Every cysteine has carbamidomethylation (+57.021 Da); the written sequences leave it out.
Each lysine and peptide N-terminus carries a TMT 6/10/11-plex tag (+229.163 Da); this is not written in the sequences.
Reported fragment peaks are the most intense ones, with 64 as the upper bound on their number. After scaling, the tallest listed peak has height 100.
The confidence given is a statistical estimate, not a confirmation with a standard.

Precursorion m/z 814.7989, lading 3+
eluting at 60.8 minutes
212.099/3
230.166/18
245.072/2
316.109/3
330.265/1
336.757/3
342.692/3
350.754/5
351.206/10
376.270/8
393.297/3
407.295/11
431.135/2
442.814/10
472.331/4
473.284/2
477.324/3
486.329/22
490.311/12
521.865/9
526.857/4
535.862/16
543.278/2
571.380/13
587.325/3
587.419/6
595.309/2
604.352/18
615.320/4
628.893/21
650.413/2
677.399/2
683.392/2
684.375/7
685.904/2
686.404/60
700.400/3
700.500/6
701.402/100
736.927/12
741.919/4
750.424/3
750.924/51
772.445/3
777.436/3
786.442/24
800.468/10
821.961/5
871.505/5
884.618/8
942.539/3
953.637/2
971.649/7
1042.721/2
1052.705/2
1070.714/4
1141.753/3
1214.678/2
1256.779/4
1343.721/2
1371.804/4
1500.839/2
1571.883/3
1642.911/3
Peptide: KLIASVADDEAAVPNNK
ID confidence: 0.99
Modified residues: only the fixed ones
Formula: C99[13C]12H187N24[15N]3O33
Precursor mass error: -14.3 ppm
Explained intensity: 91%
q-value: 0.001
Observed mass: 2441.375 Da
Peptide ends: one end was not made by the enzyme
Order taken from the database: none
Peak identities:
701.402: y4
686.404: b9^2+
750.924: b10^2+
786.442: b11^2+
486.329: b5^2+
628.893: b8^2+
604.352: y3
230.166: tag ion
535.862: b6^2+
571.380: b7^2+
490.311: y2
407.295: b3^2+
442.814: b4^2+
800.468: y5
351.206: y4^2+
376.270: y1
884.618: b4
971.649: b5
684.375: y4-NH3
700.500: b2
587.419: b1
350.754: b2^2+
821.961: b12^2+
871.505: y6
526.857: b6-H2O^2+
1371.804: b9
741.919: b10-H2O^2+
1256.779: b8
1070.714: b6
342.692: y4-NH3^2+
212.099: PN internal
587.325: y3-NH3
942.539: y7
1141.753: b7
1571.883: b11
1642.911: b12
477.324: b5-H2O^2+
777.436: b11-H2O^2+
316.109: DEA internal
677.399: b9-H2O^2+
1500.839: b10
431.135: ADDE internal
473.284: y2-NH3
1042.721: a6
953.637: b5-H2O
1052.705: b6-H2O
683.392: y4-H2O
245.072: DE internal

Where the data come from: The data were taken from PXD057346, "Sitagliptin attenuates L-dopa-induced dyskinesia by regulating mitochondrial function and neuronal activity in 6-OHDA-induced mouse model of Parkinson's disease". Sample organism: Mus musculus. Conditions of this sample: run type: fraction series; material: striatum; mixed conditions: vehicle + L-dopa and sitagliptin + L-dopa; fraction: fraction 09. Proteins were proteolysed with trypsin. Fragmentation was carried out by HCD, with Orbitrap Exploris 240 as the instrument.